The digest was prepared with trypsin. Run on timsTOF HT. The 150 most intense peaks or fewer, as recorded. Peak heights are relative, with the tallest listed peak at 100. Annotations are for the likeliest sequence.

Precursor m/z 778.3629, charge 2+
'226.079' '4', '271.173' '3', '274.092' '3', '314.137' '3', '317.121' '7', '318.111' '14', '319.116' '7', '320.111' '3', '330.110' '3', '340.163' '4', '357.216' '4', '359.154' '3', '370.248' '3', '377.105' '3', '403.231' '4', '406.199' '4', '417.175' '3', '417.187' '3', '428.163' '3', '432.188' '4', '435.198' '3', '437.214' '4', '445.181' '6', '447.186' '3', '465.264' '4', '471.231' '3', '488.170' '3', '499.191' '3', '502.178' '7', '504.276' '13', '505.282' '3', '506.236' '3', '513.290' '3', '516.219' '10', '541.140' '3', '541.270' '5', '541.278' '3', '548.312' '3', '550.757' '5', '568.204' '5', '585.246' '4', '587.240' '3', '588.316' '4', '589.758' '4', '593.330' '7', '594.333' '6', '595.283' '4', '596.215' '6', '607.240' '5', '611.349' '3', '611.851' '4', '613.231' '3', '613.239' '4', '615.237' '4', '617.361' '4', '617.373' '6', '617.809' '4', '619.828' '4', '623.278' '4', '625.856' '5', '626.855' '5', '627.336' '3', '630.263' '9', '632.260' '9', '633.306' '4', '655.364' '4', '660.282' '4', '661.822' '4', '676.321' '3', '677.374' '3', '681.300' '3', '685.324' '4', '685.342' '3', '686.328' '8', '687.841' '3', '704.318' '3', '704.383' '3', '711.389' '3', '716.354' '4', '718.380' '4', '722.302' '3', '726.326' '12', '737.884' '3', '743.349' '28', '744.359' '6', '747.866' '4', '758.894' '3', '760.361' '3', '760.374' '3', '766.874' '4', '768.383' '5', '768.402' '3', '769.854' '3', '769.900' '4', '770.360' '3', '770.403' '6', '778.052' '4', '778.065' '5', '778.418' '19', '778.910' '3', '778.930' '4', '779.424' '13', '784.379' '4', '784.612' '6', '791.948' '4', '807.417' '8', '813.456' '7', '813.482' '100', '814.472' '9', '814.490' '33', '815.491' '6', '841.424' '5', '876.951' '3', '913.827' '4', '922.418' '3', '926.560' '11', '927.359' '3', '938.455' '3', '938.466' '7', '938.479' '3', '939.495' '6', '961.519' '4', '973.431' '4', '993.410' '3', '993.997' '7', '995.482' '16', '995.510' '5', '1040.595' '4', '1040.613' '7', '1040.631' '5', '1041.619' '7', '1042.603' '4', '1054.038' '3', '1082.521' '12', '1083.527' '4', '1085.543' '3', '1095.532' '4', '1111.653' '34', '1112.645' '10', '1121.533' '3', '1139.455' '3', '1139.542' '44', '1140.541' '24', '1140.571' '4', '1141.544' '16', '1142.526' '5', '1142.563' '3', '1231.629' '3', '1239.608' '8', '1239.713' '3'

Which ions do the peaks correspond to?
b3 318.111 | b3 iso1 319.116 | b4 417.175 | y5 593.330 | y5 iso1 594.333 | y13-H2O^2 676.321 | y13^2 685.324 | precursor-NH3^2 769.854 | precursor-NH3^2 iso1 770.360 | y7 807.417 | y8 938.466 | y9 995.482 | y10 1082.521 | y10 iso1 1083.527 | y11-H2O 1121.533 | y11 1139.542 | y11 iso1 1140.541 | y11 iso2 1141.544

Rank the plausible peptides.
{"DAMVGSGMDVMTITK": 0.99}